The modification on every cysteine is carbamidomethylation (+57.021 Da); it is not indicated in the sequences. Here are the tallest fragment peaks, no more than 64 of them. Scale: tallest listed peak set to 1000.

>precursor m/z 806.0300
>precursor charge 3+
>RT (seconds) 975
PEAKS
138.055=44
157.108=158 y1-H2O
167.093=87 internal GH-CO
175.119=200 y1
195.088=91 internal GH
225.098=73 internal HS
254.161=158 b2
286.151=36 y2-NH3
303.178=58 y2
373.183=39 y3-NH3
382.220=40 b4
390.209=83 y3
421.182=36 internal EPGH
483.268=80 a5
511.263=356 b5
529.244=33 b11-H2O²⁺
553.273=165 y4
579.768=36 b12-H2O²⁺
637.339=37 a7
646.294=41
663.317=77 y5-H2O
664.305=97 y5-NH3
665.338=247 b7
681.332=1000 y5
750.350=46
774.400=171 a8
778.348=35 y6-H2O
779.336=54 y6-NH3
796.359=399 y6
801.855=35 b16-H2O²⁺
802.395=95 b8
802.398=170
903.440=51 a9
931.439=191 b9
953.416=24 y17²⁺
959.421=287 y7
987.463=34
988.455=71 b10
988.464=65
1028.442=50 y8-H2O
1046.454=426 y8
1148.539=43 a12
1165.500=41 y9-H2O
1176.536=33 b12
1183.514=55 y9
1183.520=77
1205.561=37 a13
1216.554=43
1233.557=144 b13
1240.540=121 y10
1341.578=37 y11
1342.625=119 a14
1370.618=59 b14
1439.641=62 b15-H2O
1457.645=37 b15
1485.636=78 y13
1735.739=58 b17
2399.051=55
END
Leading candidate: RPGAEPGHEGSTGHSYN[Deamidated]QYSQR [0.99]
Calculated mass: 2415.0588 Da; Error: +3.9 ppm

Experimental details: The sample is from Equus caballus. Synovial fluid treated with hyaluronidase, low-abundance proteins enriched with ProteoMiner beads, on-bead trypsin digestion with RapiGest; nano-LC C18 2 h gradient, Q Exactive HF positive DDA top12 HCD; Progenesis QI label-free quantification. Conditions of this sample: material: synovial fluid; health: osteochondrosis; extract: ProteoMiner low-abundance protein enrichment, on-bead tryptic digest. Digestion: trypsin.